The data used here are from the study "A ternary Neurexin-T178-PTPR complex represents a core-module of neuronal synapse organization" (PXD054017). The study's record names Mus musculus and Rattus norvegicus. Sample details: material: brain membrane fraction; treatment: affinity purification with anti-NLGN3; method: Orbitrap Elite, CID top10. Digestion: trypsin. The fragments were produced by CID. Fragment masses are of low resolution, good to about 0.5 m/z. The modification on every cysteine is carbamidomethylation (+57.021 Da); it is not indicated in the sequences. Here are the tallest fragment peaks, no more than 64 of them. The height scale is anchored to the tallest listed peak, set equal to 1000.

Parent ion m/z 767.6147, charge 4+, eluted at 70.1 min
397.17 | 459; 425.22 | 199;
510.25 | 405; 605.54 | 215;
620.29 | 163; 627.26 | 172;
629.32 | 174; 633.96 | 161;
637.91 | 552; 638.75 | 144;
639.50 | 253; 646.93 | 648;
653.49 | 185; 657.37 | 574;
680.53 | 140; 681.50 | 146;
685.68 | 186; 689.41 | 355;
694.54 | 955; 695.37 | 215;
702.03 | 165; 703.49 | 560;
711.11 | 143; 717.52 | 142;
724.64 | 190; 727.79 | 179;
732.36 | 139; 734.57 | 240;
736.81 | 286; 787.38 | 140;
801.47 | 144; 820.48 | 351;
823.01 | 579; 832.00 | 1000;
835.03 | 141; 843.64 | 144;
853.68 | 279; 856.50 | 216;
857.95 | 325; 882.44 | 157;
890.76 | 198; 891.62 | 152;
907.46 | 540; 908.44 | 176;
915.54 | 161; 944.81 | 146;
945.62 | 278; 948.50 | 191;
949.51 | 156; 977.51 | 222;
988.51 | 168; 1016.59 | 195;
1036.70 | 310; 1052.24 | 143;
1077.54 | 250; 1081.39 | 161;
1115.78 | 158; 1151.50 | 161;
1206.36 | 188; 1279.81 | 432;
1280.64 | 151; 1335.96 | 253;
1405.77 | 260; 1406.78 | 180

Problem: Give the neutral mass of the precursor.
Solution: Multiplying (m/z − 1.00728) by 4 gives a neutral mass of 3066.430 Da.

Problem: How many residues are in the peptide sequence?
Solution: 26 residues long.

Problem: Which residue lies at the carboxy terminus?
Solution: The residue is lysine (K).

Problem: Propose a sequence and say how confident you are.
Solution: NGELEQDYKNTLPVLDSDESYFLYSK (confidence 99%)

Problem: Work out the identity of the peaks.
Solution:
397.17: y3
510.25: y4
657.37: y5
820.48: y6
907.46: y7
1036.70: y8
1151.50: y9
832.00: y14^2
1077.54: b9
646.93: b11^2
1405.77: b12
703.49: b12^2
801.47: b14^2
857.95: b15^2
915.54: b16^2
1016.59: b18^2
1206.36: b21^2
1279.81: b22^2
1115.78: b20-H2O^2
908.44: y7 isotope
1406.78: b12 isotope

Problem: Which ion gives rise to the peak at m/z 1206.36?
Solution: The ion at m/z 1206.36 is b21^2, corresponding to the first 21 residues (NGELEQDYKNTLPVLDSDESY), charge 2+.

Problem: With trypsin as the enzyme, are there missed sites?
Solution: The enzyme failed to cut after K9, giving a count of 1.

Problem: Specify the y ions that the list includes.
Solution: y3, y4, y5, y6, y7, y8, y9 and y14.

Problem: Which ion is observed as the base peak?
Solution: Peak m/z 832.00 -> y14^2: the last 14 residues (PVLDSDESYFLYSK), charge 2+.